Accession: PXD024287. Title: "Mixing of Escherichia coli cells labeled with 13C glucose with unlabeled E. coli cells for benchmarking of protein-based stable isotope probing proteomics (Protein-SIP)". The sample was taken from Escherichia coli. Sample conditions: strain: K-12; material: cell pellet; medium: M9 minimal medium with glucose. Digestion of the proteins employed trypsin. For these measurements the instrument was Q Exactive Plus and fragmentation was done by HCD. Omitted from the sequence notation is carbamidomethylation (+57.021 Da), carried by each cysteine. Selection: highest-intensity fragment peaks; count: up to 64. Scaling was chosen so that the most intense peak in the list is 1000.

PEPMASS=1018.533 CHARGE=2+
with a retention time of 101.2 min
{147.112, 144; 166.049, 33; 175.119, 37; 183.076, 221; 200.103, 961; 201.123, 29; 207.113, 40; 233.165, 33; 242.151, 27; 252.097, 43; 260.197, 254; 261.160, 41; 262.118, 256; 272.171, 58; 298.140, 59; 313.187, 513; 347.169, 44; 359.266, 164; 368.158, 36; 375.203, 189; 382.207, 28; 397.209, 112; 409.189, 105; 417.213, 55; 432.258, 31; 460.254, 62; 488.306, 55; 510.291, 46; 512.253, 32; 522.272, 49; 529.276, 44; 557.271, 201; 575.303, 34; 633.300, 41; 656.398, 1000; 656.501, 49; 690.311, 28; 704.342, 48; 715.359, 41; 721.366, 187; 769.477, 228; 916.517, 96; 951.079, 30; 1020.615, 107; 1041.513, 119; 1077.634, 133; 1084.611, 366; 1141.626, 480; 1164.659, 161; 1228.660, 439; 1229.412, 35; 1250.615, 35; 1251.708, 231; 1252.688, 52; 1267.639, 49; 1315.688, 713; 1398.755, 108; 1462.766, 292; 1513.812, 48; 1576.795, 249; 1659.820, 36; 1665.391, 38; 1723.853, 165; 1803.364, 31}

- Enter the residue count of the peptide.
  It contains 19 residues.

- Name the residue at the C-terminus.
  Lysine, i.e. K.

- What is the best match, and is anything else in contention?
  AQIFNFSSGPAM(+15.99)LPAEVLK
Probability: 0.99

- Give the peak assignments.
  y1+ 147.112, y2+ 260.197, y3+ 359.266, y4+ 488.306, y6+ 656.398, y7+ 769.477, y8+ 916.517, y10+ 1084.611, y11+ 1141.626, y12+ 1228.660, y13+ 1315.688, y14+ 1462.766, y15+ 1576.795, y16+ 1723.853, b2+ 200.103, b3+ 313.187, b4+ 460.254, b6+ 721.366, y10-CH4SO+ 1020.615, y11-CH4SO+ 1077.634, y12-CH4SO+ 1164.659, y14-CH4SO+ 1398.755, b2-NH3+ 183.076, b5-NH3+ 557.271, b6-NH3+ 704.342, a4+ 432.258, internal-IF-CO 233.165, internal-QI 242.151, internal-IF 261.160, internal-FN 262.118, internal-PAE 298.140, internal-IFN 375.203, internal-PAEV 397.209, internal-FNF 409.189, internal-PAEVL 510.291, internal-IFNF 522.272

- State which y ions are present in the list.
  y1, y2, y3, y4, y6, y7, y8, y10, y11, y12, y13, y14, y15 and y16.

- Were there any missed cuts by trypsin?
  There are none.

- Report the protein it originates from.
  Phosphoserine aminotransferase (serC, P23721), residues 2 to 20.

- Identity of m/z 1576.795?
  m/z 1576.795 is y15+: the last 15 residues (NFSSGPAMLPAEVLK), charge 1+.